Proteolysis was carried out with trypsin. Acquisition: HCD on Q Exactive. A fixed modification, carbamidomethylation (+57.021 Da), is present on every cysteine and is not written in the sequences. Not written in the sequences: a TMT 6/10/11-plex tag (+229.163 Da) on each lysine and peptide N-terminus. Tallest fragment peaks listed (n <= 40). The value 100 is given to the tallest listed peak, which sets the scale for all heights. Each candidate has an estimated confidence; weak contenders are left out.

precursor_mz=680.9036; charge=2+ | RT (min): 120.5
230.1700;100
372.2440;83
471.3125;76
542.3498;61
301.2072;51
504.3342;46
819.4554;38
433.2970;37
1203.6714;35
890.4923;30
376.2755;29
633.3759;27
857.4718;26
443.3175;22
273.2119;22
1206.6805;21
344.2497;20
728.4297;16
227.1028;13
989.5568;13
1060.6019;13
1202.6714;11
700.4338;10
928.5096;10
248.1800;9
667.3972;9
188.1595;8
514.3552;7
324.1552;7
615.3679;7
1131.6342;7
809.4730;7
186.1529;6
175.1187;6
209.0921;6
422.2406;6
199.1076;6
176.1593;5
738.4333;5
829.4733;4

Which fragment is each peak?
y1 +K = 376.2755, y2 +G = 433.2970, y3 +A = 504.3342, y4 +E = 633.3759, y5 +W = 819.4554, y6 +A = 890.4923, y7 +V = 989.5568, y8 +A = 1060.6019, b1 +A = 301.2072, b2 +A = 372.2440, b3 +V = 471.3125, b4 +A = 542.3498, b5 +W = 728.4297, b6 +E = 857.4718, b7 +A = 928.5096, y4-18 = 615.3679, a1 = 273.2119, a2 = 344.2497, a3 = 443.3175, a4 = 514.3552, a5 = 700.4338, a6 = 829.4733, intact tag = 230.1700

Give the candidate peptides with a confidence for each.
AAVAWEAGK (confidence 90%)

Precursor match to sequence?
From the calculated m/z, 680.9031, an error of +0.7 ppm follows.